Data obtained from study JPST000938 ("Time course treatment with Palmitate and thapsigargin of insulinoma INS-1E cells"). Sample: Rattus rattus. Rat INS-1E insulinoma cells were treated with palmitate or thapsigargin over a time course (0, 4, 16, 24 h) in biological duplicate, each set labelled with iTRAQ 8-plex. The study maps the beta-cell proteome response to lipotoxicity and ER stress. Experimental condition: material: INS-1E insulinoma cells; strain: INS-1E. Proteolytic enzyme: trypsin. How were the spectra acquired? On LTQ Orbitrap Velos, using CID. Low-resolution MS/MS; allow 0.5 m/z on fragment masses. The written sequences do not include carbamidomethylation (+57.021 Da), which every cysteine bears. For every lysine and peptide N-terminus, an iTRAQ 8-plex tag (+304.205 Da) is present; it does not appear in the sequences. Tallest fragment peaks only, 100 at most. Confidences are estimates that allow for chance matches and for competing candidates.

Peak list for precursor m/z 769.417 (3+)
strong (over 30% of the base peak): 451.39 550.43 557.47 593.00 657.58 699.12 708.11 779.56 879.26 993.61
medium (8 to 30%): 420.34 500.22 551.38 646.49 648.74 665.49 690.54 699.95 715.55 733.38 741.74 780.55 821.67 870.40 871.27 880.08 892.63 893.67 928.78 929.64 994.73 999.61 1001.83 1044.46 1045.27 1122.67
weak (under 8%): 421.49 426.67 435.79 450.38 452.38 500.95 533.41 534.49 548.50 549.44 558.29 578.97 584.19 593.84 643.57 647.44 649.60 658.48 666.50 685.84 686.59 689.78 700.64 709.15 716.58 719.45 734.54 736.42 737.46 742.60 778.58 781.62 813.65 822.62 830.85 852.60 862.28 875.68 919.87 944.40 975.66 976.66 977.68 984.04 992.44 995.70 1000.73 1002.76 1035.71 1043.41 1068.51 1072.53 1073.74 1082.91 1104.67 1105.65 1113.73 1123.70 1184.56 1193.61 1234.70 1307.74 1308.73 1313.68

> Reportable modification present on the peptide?
No, there is none to report.

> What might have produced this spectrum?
{"DLLSHENAETLNDVK": 0.99}

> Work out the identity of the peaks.
420.34  b1
421.49  b1 isotope
451.39  y1
452.38  y1 isotope
500.22  b6++
550.43  y2
551.38  y2 isotope
557.47  b7++
593.00  b8++
646.49  b3
657.58  b9++
665.49  y3
666.50  y3 isotope
699.12  b10-H2O++
708.11  b10++
715.55  b4-H2O
716.58  b4-H2O isotope
733.38  b4
734.54  b4 isotope
779.56  y4
780.55  y4 isotope
821.67  b12++
852.60  b5-H2O
879.26  b13++
892.63  y5
893.67  y5 isotope
928.78  b14++
975.66  y6-H2O
976.66  y6-NH3
977.68  y6-NH3 isotope
993.61  y6
994.73  y6 isotope
999.61  b6
1000.73  b6 isotope
1113.73  b7
1122.67  y7
1123.70  y7 isotope
1307.74  y9
1308.73  y9 isotope
1313.68  b9

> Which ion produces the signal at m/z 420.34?
Ion b1 is the peak at m/z 420.34: the first residue (D), charge 1+.

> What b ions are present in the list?
b1, b3, b4, b6, b7, b8, b9, b10, b12, b13 and b14.